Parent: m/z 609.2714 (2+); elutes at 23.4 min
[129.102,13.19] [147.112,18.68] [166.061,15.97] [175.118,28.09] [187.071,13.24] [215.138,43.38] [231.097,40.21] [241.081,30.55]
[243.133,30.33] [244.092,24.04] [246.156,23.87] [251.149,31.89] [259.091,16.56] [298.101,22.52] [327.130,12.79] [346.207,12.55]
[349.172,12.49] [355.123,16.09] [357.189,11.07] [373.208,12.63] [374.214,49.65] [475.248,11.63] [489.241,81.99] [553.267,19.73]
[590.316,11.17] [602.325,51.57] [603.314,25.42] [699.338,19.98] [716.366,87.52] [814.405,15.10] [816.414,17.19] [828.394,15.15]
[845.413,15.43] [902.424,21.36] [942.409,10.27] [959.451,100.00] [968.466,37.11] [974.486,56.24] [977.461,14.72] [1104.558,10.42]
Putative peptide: EEGGENLDQAR (99%)
Modified residues: none; Elemental formula: C47H76N16O22; Calculated mass: 1216.5320 Da; Precursor error: -3.1 ppm; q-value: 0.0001; Source protein: Annexin A6 (ANXA6, P08133); Location: 510-520; Protein's organism: Homo sapiens; Neutral mass: 1216.528 Da
Peak identities: 175.118: y1; 187.071: int EG; 231.097: a2; 241.081: b2-H2O; 244.092: int EN; 246.156: y2; 259.091: b2; 298.101: b3-H2O; 355.123: b4-H2O; 357.189: y3-NH3; 374.214: y3; 489.241: y4; 602.325: y5; 699.338: y6-NH3; 716.366: y6; 845.413: y7; 902.424: y8; 959.451: y9

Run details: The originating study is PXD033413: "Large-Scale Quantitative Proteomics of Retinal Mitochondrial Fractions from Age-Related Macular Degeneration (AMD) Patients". Taxon: Homo sapiens. The sample: material: retinal pigment epithelium, organelle-enriched fraction; clinical group: no AMD (Minnesota Grading System stage 1). Protease: trypsin. Acquisition instrument: Orbitrap Fusion Lumos.